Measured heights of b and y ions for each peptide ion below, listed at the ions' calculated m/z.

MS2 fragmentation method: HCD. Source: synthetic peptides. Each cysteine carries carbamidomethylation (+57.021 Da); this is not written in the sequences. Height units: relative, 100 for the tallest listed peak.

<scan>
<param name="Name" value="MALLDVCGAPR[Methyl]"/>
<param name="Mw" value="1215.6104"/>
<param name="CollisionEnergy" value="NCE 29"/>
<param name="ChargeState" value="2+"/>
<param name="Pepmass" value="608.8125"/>
<mass_to_charge>189.13 203.08 286.19 316.17 337.18 357.22 414.25 429.25 451.23 507.77 543.29 544.28 574.28 643.35 673.35 788.37 901.46 1014.54 1085.58</mass_to_charge>
<int>2 45 12 49 2 3 18 4 4 4 2 7 51 2 37 100 60 22 9</int>
<assignment>"y1" "b2" "y2" "b3" "y6++" "y3" "y4" "b4" "y8++" "y9++" "y10++" "b5" "y5" "b6" "y6" "y7" "y8" "y9" "y10"</assignment>
</scan>

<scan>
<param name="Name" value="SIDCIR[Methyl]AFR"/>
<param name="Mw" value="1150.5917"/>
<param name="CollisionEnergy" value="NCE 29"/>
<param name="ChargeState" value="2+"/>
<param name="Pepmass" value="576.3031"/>
<mass_to_charge>175.12 201.12 316.15 322.19 393.22 418.73 476.18 476.25 532.79 759.38 830.42 951.48 977.49</mass_to_charge>
<int>21 14 5 5 9 100 2 11 1 6 2 4 13</int>
<assignment>"y1" "b2" "b3" "y2" "y3" "y6++" "b4" "y7++" "y8++" "b6" "b7" "y7" "b8"</assignment>
</scan>

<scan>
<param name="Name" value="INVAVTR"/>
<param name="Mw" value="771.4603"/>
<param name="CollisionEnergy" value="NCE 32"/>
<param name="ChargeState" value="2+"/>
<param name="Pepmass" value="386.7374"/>
<mass_to_charge>175.12 228.13 276.17 327.20 375.24 446.27 545.34 659.38</mass_to_charge>
<int>50 56 15 4 43 97 94 100</int>
<assignment>"y1" "b2" "y2" "b3" "y3" "y4" "y5" "y6"</assignment>
</scan>

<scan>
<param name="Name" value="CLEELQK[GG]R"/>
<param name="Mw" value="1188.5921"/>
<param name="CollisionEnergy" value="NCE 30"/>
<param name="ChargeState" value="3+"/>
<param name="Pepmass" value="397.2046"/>
<mass_to_charge>175.12 274.12 329.70 403.16 417.26 515.29 532.21 545.32 645.29 658.40 787.44 916.48</mass_to_charge>
<int>93 95 9 100 100 5 83 91 9 36 21 7</int>
<assignment>"y1" "b2" "y4++" "b3" "y2" "y7++" "b4" "y3" "b5" "y4" "y5" "y6"</assignment>
</scan>

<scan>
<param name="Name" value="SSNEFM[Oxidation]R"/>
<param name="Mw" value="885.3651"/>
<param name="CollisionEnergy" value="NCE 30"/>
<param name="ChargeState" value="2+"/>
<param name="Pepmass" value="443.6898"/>
<mass_to_charge>175.07 175.12 289.11 322.15 418.16 469.22 598.27 712.31 799.34</mass_to_charge>
<int>63 80 4 41 5 100 65 88 15</int>
<assignment>"b2" "y1" "b3" "y2" "b4" "y3" "y4" "y5" "y6"</assignment>
</scan>

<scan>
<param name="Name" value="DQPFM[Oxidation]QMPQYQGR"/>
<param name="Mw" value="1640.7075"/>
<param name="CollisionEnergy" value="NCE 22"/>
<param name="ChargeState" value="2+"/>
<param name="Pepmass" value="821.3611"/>
<mass_to_charge>232.14 244.09 360.20 523.26 577.76 635.25 699.82 748.37 763.31 763.85 879.41 894.35 1007.47 1154.51 1398.63</mass_to_charge>
<int>3 5 3 2 1 2 100 19 2 1 5 6 4 3 7</int>
<assignment>"y2" "b2" "y3" "y4" "y9++" "b5" "y11++" "y6" "b6" "y12++" "y7" "b7" "y8" "y9" "y11"</assignment>
</scan>

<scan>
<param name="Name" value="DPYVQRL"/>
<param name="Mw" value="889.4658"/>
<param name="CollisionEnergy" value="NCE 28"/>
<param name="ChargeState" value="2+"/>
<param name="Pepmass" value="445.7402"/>
<mass_to_charge>132.10 213.09 288.20 339.70 376.15 380.19 388.23 416.26 475.22 515.33 678.39 775.45</mass_to_charge>
<int>2 26 7 4 23 3 47 61 4 84 100 3</int>
<assignment>"y1" "b2" "y2" "y5++" "b3" "b6++" "y6++" "y3" "b4" "y4" "y5" "y6"</assignment>
</scan>

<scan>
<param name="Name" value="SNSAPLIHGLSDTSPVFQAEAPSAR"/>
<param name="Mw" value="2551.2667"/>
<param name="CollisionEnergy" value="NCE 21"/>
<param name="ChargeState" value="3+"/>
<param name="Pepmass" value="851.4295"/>
<mass_to_charge>175.12 202.08 289.11 360.15 415.21 430.24 488.75 501.28 570.29 586.81 596.80 630.32 647.33 680.85 683.37 690.84 701.36 738.36 739.37 781.88 788.90 820.43 829.42 862.44 866.93 926.47 935.46 961.98 976.48 990.54 992.00 1026.51 1048.54 1062.02 1075.55 1077.57 1097.07 1132.59 1172.61 1176.10 1189.58 1192.60 1259.64 1293.64 1380.68 1576.80 1723.86</mass_to_charge>
<int>2 10 6 8 7 60 22 36 2 100 2 72 7 2 4 18 70 1 9 4 32 4 44 24 2 36 7 34 46 5 2 18 2 23 7 2 34 6 38 8 1 3 5 7 35 12 4</int>
<assignment>"y1" "b2" "b3" "b4" "y8++" "y4" "y9++" "y5" "b6" "y11++" "b12++" "y6" "b13++" "y13++" "b7" "b14++" "y7" "y14++" "b15++" "y15++" "b16++" "b8" "y8" "b17++" "y17++" "b18++" "y18++" "b19++" "y9" "b10" "y19++" "b20++" "y20++" "b21++" "y10" "b11" "y21++" "y22++" "y11" "y23++" "b24++" "b12" "y12" "b13" "b14" "b16" "b17"</assignment>
</scan>

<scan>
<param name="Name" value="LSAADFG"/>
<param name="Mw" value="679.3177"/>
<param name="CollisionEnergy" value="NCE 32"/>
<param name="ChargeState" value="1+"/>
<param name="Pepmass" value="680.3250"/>
<mass_to_charge>201.12 223.11 272.16 338.13 343.20 409.17 458.22 480.21 567.24 605.29</mass_to_charge>
<int>79 100 82 24 45 11 79 8 5 11</int>
<assignment>"b2" "y2" "b3" "y3" "b4" "y4" "b5" "y5" "y6" "b6"</assignment>
</scan>

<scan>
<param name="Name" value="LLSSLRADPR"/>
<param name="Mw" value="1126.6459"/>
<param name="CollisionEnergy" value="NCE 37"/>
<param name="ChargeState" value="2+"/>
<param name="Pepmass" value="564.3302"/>
<mass_to_charge>175.12 227.18 272.17 670.42 741.46 856.49</mass_to_charge>
<int>18 2 100 3 1 67</int>
<assignment>"y1" "b2" "y2" "b6" "b7" "b8"</assignment>
</scan>

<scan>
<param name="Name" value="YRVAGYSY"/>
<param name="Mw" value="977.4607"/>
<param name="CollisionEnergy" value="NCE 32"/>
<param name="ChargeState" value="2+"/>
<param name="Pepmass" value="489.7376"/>
<mass_to_charge>182.08 269.11 320.17 399.20 419.24 490.28 547.30 710.36 797.39 815.40</mass_to_charge>
<int>100 53 8 3 3 13 36 74 46 2</int>
<assignment>"y1" "y2" "b2" "b7++" "b3" "b4" "b5" "b6" "b7" "y7"</assignment>
</scan>

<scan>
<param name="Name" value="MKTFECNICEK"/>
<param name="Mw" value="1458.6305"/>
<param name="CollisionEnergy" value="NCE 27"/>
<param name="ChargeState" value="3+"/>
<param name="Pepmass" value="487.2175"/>
<mass_to_charge>147.11 260.14 275.14 276.16 319.15 361.19 399.17 412.18 436.19 456.19 508.26 549.27 637.30 663.31 664.80 797.33 823.34 911.38 952.39 1024.46</mass_to_charge>
<int>22 13 8 12 5 7 5 9 100 4 5 57 16 50 65 7 26 17 13 3</int>
<assignment>"y1" "b2" "y4++" "y2" "b5++" "b3" "b6++" "y6++" "y3" "b7++" "b4" "y4" "b5" "y5" "y10++" "b6" "y6" "b7" "y7" "b8"</assignment>
</scan>

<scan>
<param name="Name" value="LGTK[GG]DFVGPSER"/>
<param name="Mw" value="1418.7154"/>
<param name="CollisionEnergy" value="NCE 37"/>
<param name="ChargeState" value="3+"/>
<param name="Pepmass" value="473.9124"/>
<mass_to_charge>171.11 175.12 244.63 273.14 304.16 391.19 488.25 514.30 545.27 629.33 644.34 776.39 791.40 906.43</mass_to_charge>
<int>4 17 15 2 4 29 34 2 100 4 11 6 3 3</int>
<assignment>"b2" "y1" "y4++" "y5++" "y2" "y3" "y4" "b4" "y5" "b5" "y6" "b6" "y7" "y8"</assignment>
</scan>

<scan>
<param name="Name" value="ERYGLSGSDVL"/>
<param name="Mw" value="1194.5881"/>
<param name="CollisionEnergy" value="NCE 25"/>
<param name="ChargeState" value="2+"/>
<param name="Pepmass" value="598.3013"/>
<mass_to_charge>132.10 231.17 286.15 382.19 425.71 449.21 483.22 506.24 532.75 577.28 619.32 706.35 763.37 850.41 910.45 965.43 1064.50</mass_to_charge>
<int>20 12 5 1 1 2 46 2 18 3 14 9 4 7 1 100 29</int>
<assignment>"y1" "y2" "b2" "b7++" "b8++" "b3" "b9++" "b4" "b10++" "y6" "b5" "b6" "b7" "b8" "y9" "b9" "b10"</assignment>
</scan>